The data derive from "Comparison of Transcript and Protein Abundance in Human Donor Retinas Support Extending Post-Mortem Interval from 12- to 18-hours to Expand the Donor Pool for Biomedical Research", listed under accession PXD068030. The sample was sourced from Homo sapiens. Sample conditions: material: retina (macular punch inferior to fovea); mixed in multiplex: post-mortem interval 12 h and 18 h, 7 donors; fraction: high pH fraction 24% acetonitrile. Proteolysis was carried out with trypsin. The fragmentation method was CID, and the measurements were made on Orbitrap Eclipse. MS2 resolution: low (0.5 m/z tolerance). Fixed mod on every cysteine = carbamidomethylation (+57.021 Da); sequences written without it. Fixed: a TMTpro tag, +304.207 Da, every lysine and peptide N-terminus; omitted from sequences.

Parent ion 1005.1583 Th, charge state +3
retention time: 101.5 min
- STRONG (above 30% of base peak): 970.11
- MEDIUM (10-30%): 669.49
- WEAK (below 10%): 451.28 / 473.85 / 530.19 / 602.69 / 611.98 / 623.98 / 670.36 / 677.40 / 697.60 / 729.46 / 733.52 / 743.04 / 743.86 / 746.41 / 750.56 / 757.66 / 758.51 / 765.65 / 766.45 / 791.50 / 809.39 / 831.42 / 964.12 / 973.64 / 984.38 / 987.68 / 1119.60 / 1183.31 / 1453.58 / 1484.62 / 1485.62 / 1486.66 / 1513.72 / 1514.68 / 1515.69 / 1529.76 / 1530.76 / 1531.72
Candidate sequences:
#1 NTCEHIYDFPPLSEELISEM[Oxidation]IR (confidence 90%)
Chemical formula: C126[13C]7H206N30[15N]2O43S2
Mass error: -0.1 ppm
Cleavages seen: 4 of 21
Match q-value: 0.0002
Protein's organism: Homo sapiens
Order not shown by the fragments: N1-E4, I6-D8, P10-R22
What each peak is: b5(2+) at 473.85, b8(2+) at 669.49, b9(2+) at 743.04, y6-H2O at 746.41, y13(2+) at 765.65, b4 at 809.39, b9 at 1484.62, b9 13C at 1485.62, y13 at 1529.76